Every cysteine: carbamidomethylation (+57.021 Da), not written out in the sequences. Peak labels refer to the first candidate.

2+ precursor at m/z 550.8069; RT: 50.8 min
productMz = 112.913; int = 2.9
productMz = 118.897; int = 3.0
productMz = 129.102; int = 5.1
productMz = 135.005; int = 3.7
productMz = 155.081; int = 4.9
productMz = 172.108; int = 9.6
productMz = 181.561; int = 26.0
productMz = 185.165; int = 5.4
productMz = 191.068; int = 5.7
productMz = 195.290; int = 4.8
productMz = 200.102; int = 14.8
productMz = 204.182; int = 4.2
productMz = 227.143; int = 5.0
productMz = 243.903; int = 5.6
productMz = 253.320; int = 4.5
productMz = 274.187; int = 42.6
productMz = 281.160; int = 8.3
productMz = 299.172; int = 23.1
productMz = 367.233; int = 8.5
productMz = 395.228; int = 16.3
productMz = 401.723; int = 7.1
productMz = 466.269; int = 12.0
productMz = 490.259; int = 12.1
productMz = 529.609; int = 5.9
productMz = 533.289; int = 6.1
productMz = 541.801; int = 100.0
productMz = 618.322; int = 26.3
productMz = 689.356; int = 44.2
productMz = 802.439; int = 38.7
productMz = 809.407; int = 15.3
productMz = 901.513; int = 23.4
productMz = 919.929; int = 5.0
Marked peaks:
m/z 274.19: y2
m/z 490.26: y4
m/z 618.32: y5
m/z 689.36: y6
m/z 802.44: y7
m/z 401.72: y7 2+
m/z 901.51: y8
m/z 200.10: b2
m/z 299.17: b3
m/z 281.16: b3-H2O
m/z 395.23: b4-NH3
m/z 466.27: b5-NH3
m/z 809.41: b8-H2O
m/z 172.11: a2
m/z 541.80: p-H2O 2+
Candidate peptides:
* QAVLAQTDVR: secure
Modified residues: none; Chemical formula: C46H81N15O16; Cleavages seen: 6 of 9; Source protein: Plectin (Plec, Q9QXS1); Protein positions: 1334-1343; Organism: Mus musculus; Precursor neutral mass: 1099.599 Da

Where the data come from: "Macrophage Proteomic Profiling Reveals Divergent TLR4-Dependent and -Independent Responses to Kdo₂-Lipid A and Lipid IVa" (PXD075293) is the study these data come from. The material is from Mus musculus. Immortalized mouse bone-marrow-derived macrophages were stimulated with hexa-acylated Kdo2-lipid A or tetra-acylated lipid IVa extracellularly, by transfection, or by Pam3CSK4 priming followed by transfection (non-canonical inflammasome stimulation), and profiled by label-free proteomics. These runs are a pilot comparing acyloxyacyl hydrolase (AOAH) knockout and wild-type macrophages under double stimulation with Kdo2-lipid A. Conditions of this sample: strain: immortalized bone-marrow-derived macrophages (iBMDM); material: cells; genotype: AOAH knockout; treatment: Pam3CSK4 priming then transfected Kdo2-lipid A (double stimulation); time: 6 h priming then 24 h transfection. The peptides come from proteins digested with trypsin. Peptides were fragmented with HCD and the spectra were recorded on LTQ Orbitrap Elite.